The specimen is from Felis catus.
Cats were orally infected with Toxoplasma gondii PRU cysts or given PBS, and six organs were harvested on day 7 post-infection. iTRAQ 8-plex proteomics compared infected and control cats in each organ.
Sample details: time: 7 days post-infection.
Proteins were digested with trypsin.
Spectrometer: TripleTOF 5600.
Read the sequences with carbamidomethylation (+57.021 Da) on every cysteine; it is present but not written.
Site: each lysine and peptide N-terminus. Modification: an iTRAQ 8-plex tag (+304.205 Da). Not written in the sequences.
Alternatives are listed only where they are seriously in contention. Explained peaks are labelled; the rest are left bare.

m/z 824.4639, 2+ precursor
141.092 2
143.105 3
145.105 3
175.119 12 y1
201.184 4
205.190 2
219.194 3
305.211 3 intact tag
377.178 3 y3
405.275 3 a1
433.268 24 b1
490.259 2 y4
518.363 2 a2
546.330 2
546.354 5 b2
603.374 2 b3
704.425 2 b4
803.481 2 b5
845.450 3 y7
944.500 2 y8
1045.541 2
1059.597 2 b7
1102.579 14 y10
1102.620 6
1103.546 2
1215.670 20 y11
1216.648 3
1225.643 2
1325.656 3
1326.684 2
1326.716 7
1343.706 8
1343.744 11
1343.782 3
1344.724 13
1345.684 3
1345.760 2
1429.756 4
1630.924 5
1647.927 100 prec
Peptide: QLGTVQQVISDR
Posterior probability: 99%
Alternative assignments: none
PTMs: only the fixed ones | Formula: C63[13C]7H122N21[15N]O23 | Calculated mass: 1646.9258 Da | Intensity explained: 68% | Bond coverage: 9 of 11 | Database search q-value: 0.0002 | Organism: Felis catus | Measured neutral mass: 1646.913 Da